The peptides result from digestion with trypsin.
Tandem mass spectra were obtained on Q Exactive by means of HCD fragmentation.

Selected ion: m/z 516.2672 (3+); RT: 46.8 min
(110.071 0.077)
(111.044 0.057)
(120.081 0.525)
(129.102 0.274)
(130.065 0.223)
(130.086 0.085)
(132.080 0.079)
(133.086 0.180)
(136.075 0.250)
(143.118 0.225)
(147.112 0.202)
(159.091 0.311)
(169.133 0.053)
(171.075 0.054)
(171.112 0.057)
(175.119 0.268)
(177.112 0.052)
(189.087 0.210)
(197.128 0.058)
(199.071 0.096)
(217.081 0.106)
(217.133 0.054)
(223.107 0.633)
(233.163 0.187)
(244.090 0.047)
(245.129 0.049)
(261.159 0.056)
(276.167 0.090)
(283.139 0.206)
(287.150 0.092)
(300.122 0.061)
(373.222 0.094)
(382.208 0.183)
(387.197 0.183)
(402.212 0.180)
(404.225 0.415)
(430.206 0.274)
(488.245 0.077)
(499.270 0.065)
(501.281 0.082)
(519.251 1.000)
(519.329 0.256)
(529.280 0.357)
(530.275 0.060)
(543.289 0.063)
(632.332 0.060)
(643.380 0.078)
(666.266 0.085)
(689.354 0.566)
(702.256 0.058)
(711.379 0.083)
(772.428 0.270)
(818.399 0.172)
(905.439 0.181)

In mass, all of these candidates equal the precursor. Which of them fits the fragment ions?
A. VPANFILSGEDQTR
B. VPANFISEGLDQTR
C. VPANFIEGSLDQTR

Candidate B, VPANFISEGLDQTR. b and y ions that find a matching peak: 8 for A, 11 for B and 9 for C.

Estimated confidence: 0.99
Fragment matches: 120.081 (imm(F)) | 143.118 (int. GL-28) | 169.133 (a2) | 171.112 (int. GL) | 175.119 (y1) | 189.087 (int. SE-28) | 197.128 (b2) | 199.071 (int. SE-18) | 217.081 (int. SE) | 233.163 (int. FI-28) | 261.159 (int. FI) | 276.167 (y2) | 283.139 (int. PAN) | 382.208 (b4) | 387.197 (y3-17) | 404.225 (y3) | 430.206 (int. PANF) | 501.281 (a5) | 519.251 (y4) | 529.280 (b5) | 543.289 (int. PANFI) | 632.332 (y5) | 689.354 (y6) | 711.379 (b7-18) | 818.399 (y7) | 905.439 (y8)